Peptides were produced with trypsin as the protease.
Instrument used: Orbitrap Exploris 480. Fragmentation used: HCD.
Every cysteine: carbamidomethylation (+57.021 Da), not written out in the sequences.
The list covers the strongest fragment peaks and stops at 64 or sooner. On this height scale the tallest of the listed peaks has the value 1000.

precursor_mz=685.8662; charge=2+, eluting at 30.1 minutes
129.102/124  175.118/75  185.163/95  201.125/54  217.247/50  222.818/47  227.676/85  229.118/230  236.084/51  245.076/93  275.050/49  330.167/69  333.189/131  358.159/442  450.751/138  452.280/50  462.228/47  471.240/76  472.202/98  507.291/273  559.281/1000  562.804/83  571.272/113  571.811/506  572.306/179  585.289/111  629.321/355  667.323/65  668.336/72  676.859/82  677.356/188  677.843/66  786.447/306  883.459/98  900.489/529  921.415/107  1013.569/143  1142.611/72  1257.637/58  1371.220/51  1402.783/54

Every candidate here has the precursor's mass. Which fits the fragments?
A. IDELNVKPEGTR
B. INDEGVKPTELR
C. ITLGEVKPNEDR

The answer is A. How many b and y ions does each candidate match? 17 for A, 5 for B and 3 for C.

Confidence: 99%
Fragment assignments: 175.118 is y1, 333.189 is y3, 462.228 is y4, 559.281 is y5, 786.447 is y7, 900.489 is y8, 450.751 is y8++, 1013.569 is y9, 507.291 is y9++, 1142.611 is y10, 571.811 is y10++, 1257.637 is y11, 629.321 is y11++, 229.118 is b2, 358.159 is b3, 471.240 is b4, 585.289 is b5, 883.459 is y8-NH3, 562.804 is y10-H2O++, 667.323 is b6-NH3, 201.125 is a2, 330.167 is a3, 676.859 is p-H2O++, 677.356 is p-NH3++, 245.076 is internal DE, 472.202 is internal DELN